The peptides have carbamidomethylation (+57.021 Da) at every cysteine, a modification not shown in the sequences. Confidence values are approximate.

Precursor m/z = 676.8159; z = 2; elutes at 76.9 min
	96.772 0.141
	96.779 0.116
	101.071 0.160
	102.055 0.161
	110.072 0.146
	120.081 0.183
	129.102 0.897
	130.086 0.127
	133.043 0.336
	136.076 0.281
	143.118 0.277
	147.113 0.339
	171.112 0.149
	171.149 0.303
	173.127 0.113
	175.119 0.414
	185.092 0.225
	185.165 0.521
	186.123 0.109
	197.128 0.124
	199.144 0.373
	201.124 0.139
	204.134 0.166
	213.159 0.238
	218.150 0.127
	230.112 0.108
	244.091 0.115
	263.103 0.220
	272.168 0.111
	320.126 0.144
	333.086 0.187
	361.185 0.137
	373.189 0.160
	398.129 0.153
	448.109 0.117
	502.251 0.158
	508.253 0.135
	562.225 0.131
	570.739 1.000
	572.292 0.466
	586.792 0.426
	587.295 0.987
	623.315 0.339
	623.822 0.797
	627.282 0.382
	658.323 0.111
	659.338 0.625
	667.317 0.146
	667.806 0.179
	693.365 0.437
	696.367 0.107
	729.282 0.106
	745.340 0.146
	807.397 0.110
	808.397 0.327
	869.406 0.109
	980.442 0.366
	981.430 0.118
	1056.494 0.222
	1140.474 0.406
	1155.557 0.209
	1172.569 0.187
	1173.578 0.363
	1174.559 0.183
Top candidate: VLCGDN[Deamidated]GKFGER, probability 0.99
Molecular formula: C56H89N17O20S
Peak assignments: y1 175.119 | y3 361.185 | y4 508.253 | y6 693.365 | y7 808.397 | y9 980.442 | y10 1140.474 | y10^2+ 570.739 | y11^2+ 627.282 | b2 213.159 | b3 373.189 | y10-NH3^2+ 562.225 | a2 185.165 | prec-H2O^2+ 667.806 | internal CGD 333.086 | E immonium 102.055 | F immonium 120.081 | C(cam) immonium 133.043

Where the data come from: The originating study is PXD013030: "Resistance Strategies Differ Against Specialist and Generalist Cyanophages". Recorded for this sample: organism: Synechococcus; treatment: cyanophage infection. Proteins were subjected to digestion with trypsin. The peptide ions were fragmented by HCD; the mass spectrometer was Q Exactive.